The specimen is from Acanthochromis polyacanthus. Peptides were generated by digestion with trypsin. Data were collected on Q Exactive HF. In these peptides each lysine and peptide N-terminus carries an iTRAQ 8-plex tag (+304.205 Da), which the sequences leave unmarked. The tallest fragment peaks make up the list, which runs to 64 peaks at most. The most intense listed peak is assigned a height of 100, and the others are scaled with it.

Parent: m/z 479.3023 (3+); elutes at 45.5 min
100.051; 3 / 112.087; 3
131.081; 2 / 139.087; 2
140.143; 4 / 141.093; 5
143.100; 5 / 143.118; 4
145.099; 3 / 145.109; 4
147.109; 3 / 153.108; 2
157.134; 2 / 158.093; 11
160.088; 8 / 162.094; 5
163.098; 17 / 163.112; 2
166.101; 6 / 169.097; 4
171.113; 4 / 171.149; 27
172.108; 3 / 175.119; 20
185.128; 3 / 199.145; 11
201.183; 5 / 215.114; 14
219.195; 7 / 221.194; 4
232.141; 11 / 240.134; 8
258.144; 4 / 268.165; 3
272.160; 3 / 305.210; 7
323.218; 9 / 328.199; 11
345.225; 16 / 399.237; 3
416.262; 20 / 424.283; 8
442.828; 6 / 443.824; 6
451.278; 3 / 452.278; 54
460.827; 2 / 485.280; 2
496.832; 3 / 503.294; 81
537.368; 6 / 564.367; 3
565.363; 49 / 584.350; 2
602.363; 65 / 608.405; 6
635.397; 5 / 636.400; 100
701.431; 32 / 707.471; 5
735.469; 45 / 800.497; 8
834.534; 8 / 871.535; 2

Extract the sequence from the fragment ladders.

Precursor: m/z 479.3023; charge: 3+; neutral mass: 1434.885 Da.

Stepping through the y ions from the C-terminus, beginning from water plus a proton (19.018):
y1 175.119: +156.101 = R
y2 232.141: +57.022 = G
y3 345.225: +113.084 = L/I
y4 416.262: +71.037 = A
y5 503.294: +87.032 = S
y6 602.363: +99.069 = V
y7 701.431: +99.068 = V
y8 800.497: +99.066 = V
y9 871.535: +71.038 = A
Step from the last y ion to MH+: 564.36 = a gap (could be F + L/I, after taking off the terminal +304.21, in either order)

b ladder from the N-terminus, baseline proton = 1.007:
b1 452.278: +451.271 = F with the terminal +304.21
b2 565.363: +113.085 = L/I
b3 636.400: +71.037 = A
b4 735.469: +99.069 = V
b5 834.534: +99.065 = V

The assignment is FLAVVVSALGR, and calculation gives its mass as 1434.887 Da. Caveat: nothing in these steps tells L from I.

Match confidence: 0.99
Fragment assignments: immonium R-NH3 112.087; internal AV-CO 143.118; internal LA-CO 157.134; y1-NH3 158.093; internal AV 171.113; internal VV-CO 171.149; y1 175.119; internal LA 185.128; internal VV 199.145; y2-NH3 215.114; y2 232.141; internal VSA-H2O 240.134; internal VSA 258.144; internal SAL 272.160; y3-NH3 328.199; y3 345.225; y4-NH3 399.237; y4 416.262; a1 424.283; b1 452.278; y5-H2O 485.280; y5 503.294; a2 537.368; b2 565.363; y6-H2O 584.350; y6 602.363; a3 608.405; b3 636.400; y7 701.431; a4 707.471; b4 735.469; y8 800.497; b5 834.534; y9 871.535